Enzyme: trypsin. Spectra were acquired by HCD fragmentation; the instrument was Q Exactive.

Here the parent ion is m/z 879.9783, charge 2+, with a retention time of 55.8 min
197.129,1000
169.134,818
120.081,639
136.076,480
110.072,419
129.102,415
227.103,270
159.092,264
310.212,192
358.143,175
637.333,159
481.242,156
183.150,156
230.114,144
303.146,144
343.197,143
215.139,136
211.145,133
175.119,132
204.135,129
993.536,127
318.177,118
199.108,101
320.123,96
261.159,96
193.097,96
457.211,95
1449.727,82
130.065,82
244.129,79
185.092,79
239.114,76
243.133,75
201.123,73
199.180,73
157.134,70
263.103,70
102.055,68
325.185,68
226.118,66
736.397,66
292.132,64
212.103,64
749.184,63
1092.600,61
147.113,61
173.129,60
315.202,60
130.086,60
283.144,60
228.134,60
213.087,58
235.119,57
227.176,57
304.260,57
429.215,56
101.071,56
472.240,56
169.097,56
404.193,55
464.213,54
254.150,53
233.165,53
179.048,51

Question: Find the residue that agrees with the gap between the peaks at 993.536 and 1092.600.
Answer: The match is valine (V): gap 99.064, residue mass 99.068.

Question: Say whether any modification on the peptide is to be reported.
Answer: No, none.

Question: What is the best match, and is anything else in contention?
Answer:
* PVLPEMVGSIVGVYNGK (firm, 99%)

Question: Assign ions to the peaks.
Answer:
102.055	imm(E)
129.102	y1-H2O+
130.086	y1-NH3+
136.076	imm(Y)
147.113	y1+
169.134	a2+
197.129	b2+
204.135	y2+
226.118	internal VGS-H2O
244.129	internal VGS
310.212	b3+
318.177	y3+
358.143	internal PEM
457.211	internal PEMV
464.213	y4-NH3+
481.242	y4+
637.333	y6+
736.397	y7+
993.536	y10+
1092.600	y11+
1449.727	y14+

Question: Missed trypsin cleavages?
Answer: Missed sites: 0.